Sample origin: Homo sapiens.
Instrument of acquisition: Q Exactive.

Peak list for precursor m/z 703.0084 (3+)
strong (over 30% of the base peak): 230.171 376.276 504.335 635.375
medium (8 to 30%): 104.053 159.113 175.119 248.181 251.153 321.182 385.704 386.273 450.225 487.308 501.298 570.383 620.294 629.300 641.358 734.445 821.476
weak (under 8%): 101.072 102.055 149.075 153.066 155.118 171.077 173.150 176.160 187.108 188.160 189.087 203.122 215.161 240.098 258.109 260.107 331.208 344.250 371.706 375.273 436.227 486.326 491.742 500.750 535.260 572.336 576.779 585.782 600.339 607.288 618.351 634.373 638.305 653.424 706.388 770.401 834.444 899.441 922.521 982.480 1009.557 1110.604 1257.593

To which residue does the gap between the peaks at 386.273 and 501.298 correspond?
A difference of 115.025 is observed; it matches aspartate (D), residue mass 115.027.

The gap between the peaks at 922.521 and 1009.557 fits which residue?
Spacing 87.036 -> serine (S), residue mass 87.032.

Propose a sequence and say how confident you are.
[TMT6plex]-RDAS[Phospho]EETSTSVMQK[TMT6plex]
Reliability: 0.99

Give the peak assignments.
101.07 = immonium Q | 102.06 = immonium E | 104.05 = immonium M | 159.11 = internal-SV-CO | 171.08 = internal-TS-H2O | 187.11 = internal-SV | 189.09 = internal-TS | 230.17 = whole tag | 251.15 = b2++ | 260.11 = internal-MQ | 321.18 = b4-H3PO4++ | 376.28 = y1 | 385.70 = b5-H3PO4++ | 386.27 = b1 | 450.23 = b6-H3PO4++ | 486.33 = y2-H2O | 487.31 = y2-NH3 | 500.75 = b7-H3PO4++ | 501.30 = b2 | 504.34 = y2 | 572.34 = b3 | 618.35 = y3-NH3 | 635.38 = y3 | 638.31 = b10-H3PO4++ | 641.36 = b4-H3PO4 | 734.45 = y4 | 770.40 = b5-H3PO4 | 821.48 = y5 | 899.44 = b6-H3PO4 | 922.52 = y6 | 1009.56 = y7 | 1110.60 = y8

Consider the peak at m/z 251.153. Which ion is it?
At m/z 251.153: b2++, corresponding to the first 2 residues (RD), charge 2+.